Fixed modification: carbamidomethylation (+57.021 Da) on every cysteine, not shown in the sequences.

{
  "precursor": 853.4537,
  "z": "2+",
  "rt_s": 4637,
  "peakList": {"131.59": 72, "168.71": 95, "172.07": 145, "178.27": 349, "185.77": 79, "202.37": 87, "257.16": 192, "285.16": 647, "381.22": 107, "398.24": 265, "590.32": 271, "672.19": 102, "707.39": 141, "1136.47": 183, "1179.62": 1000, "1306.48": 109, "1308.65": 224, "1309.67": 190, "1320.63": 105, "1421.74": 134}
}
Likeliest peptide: (carb)-AGLLEPEVFHLNPAR (low)
Neutral mass: 1704.893 Da
Fragment annotation:
b2 172.07
a3 257.16
b3 285.16
b4 398.24
y10^2+ 590.32
y6 707.39
y10 1179.62
y11 1308.65
y12 1421.74

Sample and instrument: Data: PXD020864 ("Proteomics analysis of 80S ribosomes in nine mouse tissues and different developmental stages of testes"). The sample analysed here came from Mus musculus. The study profiles the protein composition of 80S monosomes purified from nine adult mouse tissues to look for tissue-specific ribosome heterogeneity. It also profiles testes at 1, 2, 3 and 4 weeks after birth to follow ribosome composition during testis development. Sample conditions: material: liver; time: adult; extract: 80S ribosome (monosome) proteins. Proteins were digested with trypsin. Fragment spectra were generated by HCD and measured on Orbitrap Fusion Lumos.